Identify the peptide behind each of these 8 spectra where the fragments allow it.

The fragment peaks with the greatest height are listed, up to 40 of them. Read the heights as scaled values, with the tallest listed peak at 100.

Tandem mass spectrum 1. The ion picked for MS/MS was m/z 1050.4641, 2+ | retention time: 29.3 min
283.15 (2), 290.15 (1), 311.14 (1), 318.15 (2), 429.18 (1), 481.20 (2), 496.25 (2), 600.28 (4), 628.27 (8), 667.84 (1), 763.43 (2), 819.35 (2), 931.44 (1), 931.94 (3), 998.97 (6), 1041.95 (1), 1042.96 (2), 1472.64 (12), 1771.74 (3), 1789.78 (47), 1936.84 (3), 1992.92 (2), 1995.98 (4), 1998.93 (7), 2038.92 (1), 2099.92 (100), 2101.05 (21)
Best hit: YFPGYPC[Carbamidomethyl]YGTNFHGTYR
Conf.: fair
Fragment ions:
m/z 496.25: y4
m/z 1472.64: y12
m/z 1789.78: y15
m/z 1936.84: y16
m/z 311.14: b2
m/z 628.27: b5
m/z 1771.74: y15-H2O
m/z 283.15: a2
m/z 600.28: a5
m/z 1041.95: precursor-NH3++
m/z 2099.92: precursor
m/z 318.15: PGY internal

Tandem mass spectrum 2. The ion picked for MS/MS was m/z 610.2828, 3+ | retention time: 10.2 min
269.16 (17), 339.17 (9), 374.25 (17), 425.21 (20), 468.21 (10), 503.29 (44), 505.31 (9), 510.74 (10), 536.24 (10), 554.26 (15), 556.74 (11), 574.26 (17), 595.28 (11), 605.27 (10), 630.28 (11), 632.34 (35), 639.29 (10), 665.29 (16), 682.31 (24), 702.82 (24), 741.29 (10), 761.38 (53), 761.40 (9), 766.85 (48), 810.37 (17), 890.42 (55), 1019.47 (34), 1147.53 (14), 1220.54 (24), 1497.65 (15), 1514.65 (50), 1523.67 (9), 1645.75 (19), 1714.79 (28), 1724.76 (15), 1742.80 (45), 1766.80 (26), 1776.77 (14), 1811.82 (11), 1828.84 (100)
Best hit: NS[Dehydrated]LQEQQEEEEEARK
Conf.: good
Calculated monoisotopic mass: 1827.8235 Da | Share of listed intensity explained: 71% | Residues the ladder does not order: A13-K15
Fragment ions:
m/z 374.25: y3
m/z 503.29: y4
m/z 632.34: y5
m/z 761.38: y6
m/z 890.42: y7
m/z 1019.47: y8
m/z 1147.53: y9
m/z 574.26: y9++
m/z 702.82: y11++
m/z 766.85: y12++
m/z 1645.75: y13
m/z 1714.79: y14
m/z 425.21: b4
m/z 554.26: b5
m/z 682.31: b6
m/z 810.37: b7
m/z 1514.65: y12-H2O
m/z 536.24: b5-H2O
m/z 665.29: b6-NH3
m/z 269.16: a3
m/z 1828.84: precursor

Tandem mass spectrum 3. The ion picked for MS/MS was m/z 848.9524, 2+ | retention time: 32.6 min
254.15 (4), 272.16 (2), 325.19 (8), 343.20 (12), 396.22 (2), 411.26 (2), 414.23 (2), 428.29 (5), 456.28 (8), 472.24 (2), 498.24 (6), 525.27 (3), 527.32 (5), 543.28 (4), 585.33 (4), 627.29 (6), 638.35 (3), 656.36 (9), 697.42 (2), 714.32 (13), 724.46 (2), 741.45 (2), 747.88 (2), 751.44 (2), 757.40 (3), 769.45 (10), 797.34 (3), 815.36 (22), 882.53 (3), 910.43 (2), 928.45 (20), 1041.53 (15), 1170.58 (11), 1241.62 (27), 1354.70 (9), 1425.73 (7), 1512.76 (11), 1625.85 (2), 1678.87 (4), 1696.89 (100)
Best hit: ALSAIAELLTSEH[Carbamidomethyl]ER
Conf.: tentative
Could also be: ALSAIAELLTSEHE[Carbamidomethyl]R, speculative
Fragment ions for the first candidate:
m/z 498.24: y3
m/z 627.29: y4
m/z 714.32: y5
m/z 815.36: y6
m/z 928.45: y7
m/z 1041.53: y8
m/z 1170.58: y9
m/z 1241.62: y10
m/z 1354.70: y11
m/z 1425.73: y12
m/z 1512.76: y13
m/z 1625.85: y14
m/z 272.16: b3
m/z 343.20: b4
m/z 456.28: b5
m/z 527.32: b6
m/z 656.36: b7
m/z 769.45: b8
m/z 882.53: b9
m/z 747.88: y13-H2O++
m/z 254.15: b3-H2O
m/z 325.19: b4-H2O
m/z 638.35: b7-H2O
m/z 751.44: b8-H2O
m/z 428.29: a5
m/z 741.45: a8
m/z 1696.89: precursor

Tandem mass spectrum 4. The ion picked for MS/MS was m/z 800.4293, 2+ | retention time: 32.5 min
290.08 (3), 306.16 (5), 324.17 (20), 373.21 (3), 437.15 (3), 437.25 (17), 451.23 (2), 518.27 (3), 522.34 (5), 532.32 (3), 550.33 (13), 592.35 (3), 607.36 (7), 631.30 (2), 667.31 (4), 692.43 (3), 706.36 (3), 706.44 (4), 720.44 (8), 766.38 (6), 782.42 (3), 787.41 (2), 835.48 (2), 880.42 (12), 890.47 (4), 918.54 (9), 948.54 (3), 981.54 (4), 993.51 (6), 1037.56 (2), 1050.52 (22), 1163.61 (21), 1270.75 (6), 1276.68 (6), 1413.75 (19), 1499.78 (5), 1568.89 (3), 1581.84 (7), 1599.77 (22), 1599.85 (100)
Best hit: VSHLLGINVTDFT[Formyl]R
Conf.: fair
Could also be: VSHLLGINVT[Formyl]DFTR, speculative
Fragment ions for the first candidate:
m/z 451.23: y3
m/z 667.31: y5
m/z 766.38: y6
m/z 880.42: y7
m/z 993.51: y8
m/z 1050.52: y9
m/z 1163.61: y10
m/z 1276.68: y11
m/z 1413.75: y12
m/z 324.17: b3
m/z 437.25: b4
m/z 550.33: b5
m/z 607.36: b6
m/z 720.44: b7
m/z 306.16: b3-H2O
m/z 532.32: b5-H2O
m/z 522.34: a5
m/z 1599.85: precursor

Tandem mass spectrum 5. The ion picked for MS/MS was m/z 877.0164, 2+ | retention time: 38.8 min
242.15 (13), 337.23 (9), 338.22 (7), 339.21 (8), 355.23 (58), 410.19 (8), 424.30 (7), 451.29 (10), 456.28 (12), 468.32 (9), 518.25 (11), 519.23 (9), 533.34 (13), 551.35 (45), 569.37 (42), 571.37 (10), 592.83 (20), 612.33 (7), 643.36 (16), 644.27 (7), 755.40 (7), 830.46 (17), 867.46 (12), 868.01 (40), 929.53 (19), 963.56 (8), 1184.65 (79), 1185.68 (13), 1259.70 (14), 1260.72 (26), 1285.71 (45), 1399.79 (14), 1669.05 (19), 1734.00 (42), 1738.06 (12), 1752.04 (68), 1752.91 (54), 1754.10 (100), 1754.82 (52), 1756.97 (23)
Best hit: QLLLTPSAVVIVE[Carbamidomethyl]DAK
Conf.: speculative
Could also be: QLLLTPSAVVIVED[Carbamidomethyl]AK, speculative
Fragment ions for the first candidate:
m/z 519.23: y4
m/z 830.46: y7
m/z 929.53: y8
m/z 1184.65: y11
m/z 592.83: y11++
m/z 1285.71: y12
m/z 643.36: y12++
m/z 242.15: b2
m/z 355.23: b3
m/z 468.32: b4
m/z 569.37: b5
m/z 337.23: b3-H2O
m/z 451.29: b4-NH3
m/z 551.35: b5-H2O
m/z 868.01: precursor-H2O++

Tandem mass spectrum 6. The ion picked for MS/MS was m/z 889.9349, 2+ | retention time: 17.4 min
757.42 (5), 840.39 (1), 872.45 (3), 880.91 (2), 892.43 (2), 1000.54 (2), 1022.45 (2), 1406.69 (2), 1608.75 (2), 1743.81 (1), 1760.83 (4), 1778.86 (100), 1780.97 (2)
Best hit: VASDENYKDPTNLQGK
Conf.: good
Calculated monoisotopic mass: 1777.8483 Da | Share of listed intensity explained: 92% | Cleavage: one end was not made by the enzyme | Residues the ladder does not order: S3-D4, E5-Y7, P10-K16
Fragment ions:
m/z 757.42: y7
m/z 872.45: y8
m/z 1000.54: y9
m/z 1406.69: y12
m/z 1608.75: y14
m/z 840.39: y15++
m/z 1022.45: b9
m/z 1778.86: precursor

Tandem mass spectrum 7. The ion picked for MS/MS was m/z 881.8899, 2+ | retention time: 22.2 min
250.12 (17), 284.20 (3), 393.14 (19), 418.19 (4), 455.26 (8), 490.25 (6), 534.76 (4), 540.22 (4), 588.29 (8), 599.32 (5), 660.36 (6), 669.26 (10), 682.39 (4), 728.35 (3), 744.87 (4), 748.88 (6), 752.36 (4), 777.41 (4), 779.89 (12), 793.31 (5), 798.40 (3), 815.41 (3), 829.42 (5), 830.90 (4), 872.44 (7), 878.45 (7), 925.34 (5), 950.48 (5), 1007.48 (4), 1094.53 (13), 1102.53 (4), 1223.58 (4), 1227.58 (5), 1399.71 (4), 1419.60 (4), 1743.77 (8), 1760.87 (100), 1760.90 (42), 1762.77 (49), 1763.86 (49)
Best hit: [Carbamidomethyl]-GYDFESETDTETIAK
Conf.: speculative
Fragment ions:
m/z 777.41: y7
m/z 878.45: y8
m/z 1007.48: y9
m/z 1094.53: y10
m/z 1223.58: y11
m/z 393.14: b3
m/z 540.22: b4
m/z 669.26: b5
m/z 250.12: a2
m/z 1762.77: precursor

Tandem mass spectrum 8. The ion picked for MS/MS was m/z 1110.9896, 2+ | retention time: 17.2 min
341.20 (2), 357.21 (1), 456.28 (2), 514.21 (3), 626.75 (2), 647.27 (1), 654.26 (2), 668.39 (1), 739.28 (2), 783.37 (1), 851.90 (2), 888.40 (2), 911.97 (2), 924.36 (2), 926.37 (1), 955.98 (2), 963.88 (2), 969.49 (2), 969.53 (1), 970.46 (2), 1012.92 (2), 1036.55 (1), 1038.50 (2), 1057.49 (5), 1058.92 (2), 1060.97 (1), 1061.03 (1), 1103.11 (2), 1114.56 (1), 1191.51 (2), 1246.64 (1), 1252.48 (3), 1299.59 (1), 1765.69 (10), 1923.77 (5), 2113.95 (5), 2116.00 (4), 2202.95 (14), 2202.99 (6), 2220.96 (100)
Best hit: VVVGTPNAC[Carbamidomethyl]APC[Carbamidomethyl]AGAGAC[Carbamidomethyl]SGGC[Carbamidomethyl]K
Conf.: tentative
Fragment ions:
m/z 739.28: y7
m/z 924.36: y10
m/z 1252.48: y13
m/z 626.75: y13++
m/z 1765.69: y18
m/z 1923.77: y20
m/z 456.28: b5
m/z 969.49: b10
m/z 2220.96: precursor

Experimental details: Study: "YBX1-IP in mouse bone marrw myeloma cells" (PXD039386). The sample comes from Mus musculus. Conditions of this sample: material: bone marrow myeloma cells; treatment: immunoprecipitation with anti-YBX1 antibody; extract: YBX1 immunoprecipitate, in-gel trypsin digest. Proteolytic enzyme: trypsin. Fragmentation was carried out by CID, with Q Exactive HF as the instrument.